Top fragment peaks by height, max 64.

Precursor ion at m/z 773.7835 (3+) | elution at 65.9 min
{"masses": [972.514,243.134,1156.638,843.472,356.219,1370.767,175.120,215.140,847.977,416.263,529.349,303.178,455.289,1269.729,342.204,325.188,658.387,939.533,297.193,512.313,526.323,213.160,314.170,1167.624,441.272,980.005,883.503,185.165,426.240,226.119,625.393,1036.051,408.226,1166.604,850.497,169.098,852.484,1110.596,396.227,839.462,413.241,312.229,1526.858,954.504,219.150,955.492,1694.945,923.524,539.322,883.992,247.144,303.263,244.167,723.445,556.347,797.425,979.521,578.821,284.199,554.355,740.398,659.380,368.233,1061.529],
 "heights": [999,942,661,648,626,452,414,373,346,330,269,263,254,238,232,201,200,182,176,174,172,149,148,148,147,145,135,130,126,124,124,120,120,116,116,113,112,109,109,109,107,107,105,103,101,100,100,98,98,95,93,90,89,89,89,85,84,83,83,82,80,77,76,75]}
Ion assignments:
mz,ion
175.12,y1
303.18,y2
416.26,y3
529.35,y4
658.39,y5
843.47,y7
972.51,y8
1156.64,y9
578.82,y9++
1269.73,y10
1370.77,y11
1526.86,y13
1694.95,y15
847.98,y15++
883.50,y16++
243.13,b2
356.22,b3
455.29,b4
554.36,b5
625.39,b6
850.50,b9
954.50,y8-H2O
955.49,y8-NH3
839.46,y15-NH3++
215.14,a2
169.10,internal AP
185.17,internal LV-CO
213.16,internal LV
226.12,internal PAG
312.23,internal LVV
314.17,internal K[Propionyl]E
325.19,internal PAGV
342.20,internal ELV
441.27,internal ELVV
539.32,internal PAGVTL
Putative peptide: IELVVAPAGVTLK[Propionyl]EANEILQR 90%
Molecular formula: C104H179N27O32; Calculated mass: 2318.3209 Da; Share of listed intensity explained: 75%; Bond coverage: 17 of 20; Source protein: Inosine-5'-monophosphate dehydrogenase 1 (IMPDH1, P20839); Residues: 183-203; Neutral mass: 2318.329 Da; Order not fixed by the main ion series: I1-E2, P7-A8, A15-N16

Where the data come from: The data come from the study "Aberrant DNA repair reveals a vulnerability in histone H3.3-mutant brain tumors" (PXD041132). Taxon: Homo sapiens. Conditions of this sample: strain: U2OS; material: cells (histone gel bands from total extract). Digestion protease: trypsin. Spectra were acquired by HCD fragmentation; the instrument was Q Exactive HF.